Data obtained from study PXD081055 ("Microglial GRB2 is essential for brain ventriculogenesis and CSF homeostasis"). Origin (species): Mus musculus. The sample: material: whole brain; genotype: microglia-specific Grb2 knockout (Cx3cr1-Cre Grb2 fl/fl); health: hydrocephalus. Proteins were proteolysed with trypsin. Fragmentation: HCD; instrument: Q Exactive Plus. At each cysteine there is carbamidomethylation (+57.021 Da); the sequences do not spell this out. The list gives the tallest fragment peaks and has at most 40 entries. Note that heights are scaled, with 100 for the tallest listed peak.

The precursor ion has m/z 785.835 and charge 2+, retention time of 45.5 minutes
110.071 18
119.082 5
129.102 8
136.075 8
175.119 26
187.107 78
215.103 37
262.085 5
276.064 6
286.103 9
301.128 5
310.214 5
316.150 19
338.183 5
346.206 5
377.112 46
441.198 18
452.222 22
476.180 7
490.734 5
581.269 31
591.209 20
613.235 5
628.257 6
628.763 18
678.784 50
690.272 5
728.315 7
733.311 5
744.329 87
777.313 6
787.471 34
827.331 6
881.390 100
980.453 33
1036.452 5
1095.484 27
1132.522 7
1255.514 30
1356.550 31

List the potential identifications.
1. DVTCDVHYENYR, very high

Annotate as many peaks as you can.
110.07 imm(H) | 136.08 imm(Y) | 175.12 y1 | 187.11 a2 | 215.10 b2 | 262.09 internal-TC | 276.06 internal-CD | 301.13 internal-HY | 316.15 b3 | 338.18 y2 | 377.11 internal-TCD | 441.20 y6 2+ | 452.22 y3 | 476.18 b4 | 490.73 y7 2+ | 581.27 y4 | 591.21 b5 | 628.26 y9 2+ | 678.78 y10 2+ | 690.27 b6 | 728.32 y11 2+ | 744.33 y5 | 777.31 precursor-NH3 2+ | 827.33 b7 | 881.39 y6 | 980.45 y7 | 1095.48 y8 | 1255.51 y9 | 1356.55 y10

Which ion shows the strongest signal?
The annotation at m/z 881.390 is y6, which stands for the last 6 residues (HYENYR), charge 1+.

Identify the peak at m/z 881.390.
The peak at m/z 881.390 is y6: the last 6 residues (HYENYR), charge 1+.